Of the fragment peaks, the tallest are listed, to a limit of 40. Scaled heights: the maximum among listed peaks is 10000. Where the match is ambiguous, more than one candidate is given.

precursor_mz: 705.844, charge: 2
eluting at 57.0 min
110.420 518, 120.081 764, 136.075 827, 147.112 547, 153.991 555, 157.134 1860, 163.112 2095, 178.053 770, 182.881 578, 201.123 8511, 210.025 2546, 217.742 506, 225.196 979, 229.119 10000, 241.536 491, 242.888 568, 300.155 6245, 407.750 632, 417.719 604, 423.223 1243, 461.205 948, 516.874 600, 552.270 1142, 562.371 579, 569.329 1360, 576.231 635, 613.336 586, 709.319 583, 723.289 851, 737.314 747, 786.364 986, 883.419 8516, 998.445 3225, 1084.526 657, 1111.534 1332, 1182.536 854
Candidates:
1. DLAIDPSFEFEK: 99%
Formula: C65H95N13O22
Explained intensity: 69%
Backbone bonds with an ion: 8 of 11
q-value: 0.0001
Measured neutral mass: 1409.673 Da
Stretches of unproven order: D1-L2, S7-F8, F10-E11
Marked peaks: 120.081 -> imm. F, 147.112 -> y1, 201.123 -> a2, 229.119 -> b2, 300.155 -> b3, 423.223 -> y3, 461.205 -> internal PSFE, 552.270 -> y4, 737.314 -> internal PSFEFE, 786.364 -> y6, 883.419 -> y7, 998.445 -> y8, 1111.534 -> y9

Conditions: Protein digestion was performed with trypsin. Recorded with HCD fragmentation (instrument: Q Exactive).